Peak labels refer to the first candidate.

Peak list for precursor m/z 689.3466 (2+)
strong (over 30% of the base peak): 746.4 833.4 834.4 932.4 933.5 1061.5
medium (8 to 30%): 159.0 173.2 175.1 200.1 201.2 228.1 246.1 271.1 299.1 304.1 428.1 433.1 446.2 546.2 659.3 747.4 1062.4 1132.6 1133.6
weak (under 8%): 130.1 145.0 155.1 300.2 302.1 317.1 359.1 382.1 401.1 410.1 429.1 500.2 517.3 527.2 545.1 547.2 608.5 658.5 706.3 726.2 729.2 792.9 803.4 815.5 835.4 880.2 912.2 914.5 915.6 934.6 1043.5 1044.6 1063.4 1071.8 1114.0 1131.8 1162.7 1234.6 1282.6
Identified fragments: 175.1 = y_1 +R | 304.1 = y_2 +E | 433.1 = y_3 +E | 546.2 = y_4 +L | 659.3 = y_5 +I | 746.4 = y_6 +S | 833.4 = y_7 +S | 932.4 = y_8 +V | 1061.5 = y_9 +E | 1132.6 = y_10 +A | 145.0 = b_2 +SG | 246.1 = b_3 +T | 317.1 = b_4 +A | 446.2 = b_5 +E | 545.1 = b_6 +V | 914.5 = y_8-H2O | 1043.5 = y_9-H2O | 228.1 = b_3-H2O | 299.1 = b_4-H2O | 428.1 = b_5-H2O | 527.2 = b_6-H2O | 547.2 = y_4 M+1 | 747.4 = y_6 M+1 | 834.4 = y_7 M+1 | 915.6 = y_8-H2O M+1 | 933.5 = y_8 M+1 | 1062.4 = y_9 M+1 | 1133.6 = y_10 M+1
Best match: SGTAEVSSILEER - 0.99
Modifications: none | Chemical formula: C56H96N16O24 | Error: +0.2 ppm | Matched intensity: 77% | Precursor neutral mass: 1376.679 Da

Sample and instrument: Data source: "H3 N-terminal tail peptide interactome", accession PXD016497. This sample is of Xenopus laevis origin. The sample: material: egg extract; extract: biotinylated H3.3 N-terminal tail peptide pull-down, streptavidin beads. Digestion of the proteins employed trypsin. MS instrument: Orbitrap Fusion | fragmentation: HCD. Fragments were measured at unit resolution, so match them within 0.5 m/z.